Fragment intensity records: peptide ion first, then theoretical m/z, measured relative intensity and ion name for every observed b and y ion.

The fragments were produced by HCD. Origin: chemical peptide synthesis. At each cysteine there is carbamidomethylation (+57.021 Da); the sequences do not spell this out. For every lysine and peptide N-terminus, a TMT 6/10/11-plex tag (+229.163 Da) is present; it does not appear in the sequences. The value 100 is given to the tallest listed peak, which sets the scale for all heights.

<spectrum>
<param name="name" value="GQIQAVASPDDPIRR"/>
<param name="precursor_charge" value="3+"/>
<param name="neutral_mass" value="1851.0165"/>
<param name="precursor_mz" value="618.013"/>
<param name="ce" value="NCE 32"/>
<mz>175.12 271.18 415.25 434.74 478.25 528.33 541.36 656.39 727.43 826.50 839.46 868.46 897.54 984.57 1196.64 1311.67</mz>
<rel_int>9.09 100.00 6.06 6.06 3.03 9.09 9.09 12.12 18.18 9.09 6.06 6.06 6.06 6.06 6.06 15.15</rel_int>
<annotation>"y1" "y4^2" "b2" "y7^2" "y8^2" "b3" "y4" "b4" "b5" "b6" "b14^2" "y7" "b7" "b8" "y11" "b11"</annotation>
</spectrum>

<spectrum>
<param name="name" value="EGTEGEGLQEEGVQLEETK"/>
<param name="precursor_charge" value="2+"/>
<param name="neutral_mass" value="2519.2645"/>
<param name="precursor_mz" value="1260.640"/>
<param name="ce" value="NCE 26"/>
<mz>359.21 376.28 416.23 477.32 517.28 606.37 646.32 703.35 735.41 832.39 848.49 889.41 976.55 1002.49 1075.62 1130.55 1132.64 1388.64 1390.73 1445.66 1518.78 1544.73 1672.79 1688.89</mz>
<rel_int>62.01 62.99 10.00 81.98 23.00 66.02 95.02 18.01 50.98 100.00 38.99 22.00 48.00 33.01 6.00 33.01 56.01 32.01 20.00 6.00 9.00 13.00 8.00 15.00</rel_int>
<annotation>"b1" "y1" "b2" "y2" "b3" "y3" "b4" "b5" "y4" "b6" "y5" "b7" "y6" "b8" "y7" "b9" "y8" "b11" "y10" "b12" "y11" "b13" "b14" "y13"</annotation>
</spectrum>

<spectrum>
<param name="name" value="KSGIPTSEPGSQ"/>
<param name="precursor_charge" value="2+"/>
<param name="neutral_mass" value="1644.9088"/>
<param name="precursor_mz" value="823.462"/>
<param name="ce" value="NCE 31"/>
<mz>147.08 234.11 291.13 388.18 517.23 521.84 565.35 587.43 629.87 674.46 678.40 706.91 731.48 750.43 802.36 844.57 1042.67 1129.70 1258.74 1412.81 1499.85</mz>
<rel_int>5.00 9.00 4.00 100.00 3.00 6.00 6.00 5.00 68.02 2.00 12.00 16.00 5.00 32.01 21.00 47.00 6.00 7.00 66.02 2.00 2.00</rel_int>
<annotation>"y1" "y2" "y3" "y4" "y5" "b6^2" "b7^2" "b1" "b8^2" "b2" "b9^2" "b10^2" "b3" "b11^2" "y8" "b4" "b6" "b7" "b8" "b10" "b11"</annotation>
</spectrum>

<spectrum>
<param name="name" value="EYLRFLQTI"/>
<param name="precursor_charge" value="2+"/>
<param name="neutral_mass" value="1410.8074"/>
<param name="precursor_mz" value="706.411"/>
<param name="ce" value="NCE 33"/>
<mz>132.10 233.15 359.21 361.21 396.23 469.77 522.28 526.31 590.34 635.36 640.86 777.46 791.46 1051.61 1053.61 1179.67</mz>
<rel_int>13.95 46.51 51.17 11.63 37.21 11.63 23.25 20.94 97.66 20.94 100.00 9.30 9.30 9.30 27.91 9.30</rel_int>
<annotation>"y1" "y2" "b1" "y3" "b4^2" "b5^2" "b2" "b6^2" "b7^2" "b3" "b8^2" "y6" "b4" "b6" "y8" "b7"</annotation>
</spectrum>

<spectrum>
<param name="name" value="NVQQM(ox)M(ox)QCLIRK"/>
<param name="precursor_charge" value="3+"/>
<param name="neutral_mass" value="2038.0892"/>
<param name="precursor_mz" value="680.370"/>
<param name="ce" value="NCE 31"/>
<mz>266.69 344.21 376.28 379.78 443.28 459.79 523.82 532.38 571.34 597.34 645.46 699.40 798.91 832.42 846.43 848.45 918.58 1121.53</mz>
<rel_int>4.44 91.11 77.78 15.55 84.42 8.89 39.99 6.67 100.00 33.33 4.44 62.21 55.57 15.55 26.66 35.55 13.33 13.33</rel_int>
<annotation>"y2^2" "b1" "y1" "y4^2" "b2" "y5^2" "y6^2" "y2" "b3" "y7^2" "y3" "b4" "y10^2" "b11^2" "b5" "y11^2" "y5" "b7"</annotation>
</spectrum>

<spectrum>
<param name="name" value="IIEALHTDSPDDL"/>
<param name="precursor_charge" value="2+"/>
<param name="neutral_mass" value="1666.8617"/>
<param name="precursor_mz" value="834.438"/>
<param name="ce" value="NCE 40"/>
<mz>132.10 247.13 343.25 362.16 453.78 456.34 459.21 504.31 546.24 561.82 585.38 605.34 656.42 769.50 906.56 1122.64</mz>
<rel_int>2.00 2.00 31.01 1.00 9.00 18.01 12.00 6.00 3.00 11.00 62.99 4.00 100.00 58.98 3.00 2.00</rel_int>
<annotation>"y1" "y2" "b1" "y3" "b6^2" "b2" "y4" "b7^2" "y5" "b8^2" "b3" "b9^2" "b4" "b5" "b6" "b8"</annotation>
</spectrum>